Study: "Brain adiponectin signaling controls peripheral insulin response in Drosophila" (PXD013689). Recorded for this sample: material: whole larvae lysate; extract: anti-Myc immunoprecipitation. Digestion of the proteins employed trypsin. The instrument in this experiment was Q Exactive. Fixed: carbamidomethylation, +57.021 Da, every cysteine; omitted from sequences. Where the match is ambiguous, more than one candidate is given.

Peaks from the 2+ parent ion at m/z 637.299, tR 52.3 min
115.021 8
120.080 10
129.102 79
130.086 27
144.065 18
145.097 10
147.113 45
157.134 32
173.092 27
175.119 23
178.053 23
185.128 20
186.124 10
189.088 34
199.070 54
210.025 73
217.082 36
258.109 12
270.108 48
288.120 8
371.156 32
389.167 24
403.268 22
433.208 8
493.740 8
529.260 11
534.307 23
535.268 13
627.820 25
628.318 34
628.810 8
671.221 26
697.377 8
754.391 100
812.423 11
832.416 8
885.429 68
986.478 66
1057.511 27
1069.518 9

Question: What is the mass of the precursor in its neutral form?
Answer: The expression (m/z − 1.00728) × 2 evaluates to 1272.583 Da.

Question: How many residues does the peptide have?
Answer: Residues: 12.

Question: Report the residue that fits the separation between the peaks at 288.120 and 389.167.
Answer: Difference 101.047, in line with threonine (T) (residue mass 101.048).

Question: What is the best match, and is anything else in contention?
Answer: DTATMGYMAGKK
Confidence: confident, 99%

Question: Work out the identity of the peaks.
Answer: 129.102 (y1-18), 130.086 (y1-17), 145.097 (internal TA-28), 147.113 (y1), 173.092 (internal TA), 186.124 (internal GK), 189.088 (a2), 199.070 (b2-18), 217.082 (b2), 270.108 (b3-18), 288.120 (b3), 371.156 (b4-18), 389.167 (b4), 403.268 (y4), 493.740 (y9^2), 529.260 (y10^2), 534.307 (y5), 697.377 (y6), 754.391 (y7), 885.429 (y8), 986.478 (y9), 1057.511 (y10)

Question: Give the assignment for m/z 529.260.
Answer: m/z 529.260 is y10^2: the last 10 residues (ATMGYMAGKK), charge 2+.

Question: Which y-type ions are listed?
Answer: y1, y4, y5, y6, y7, y8, y9 and y10.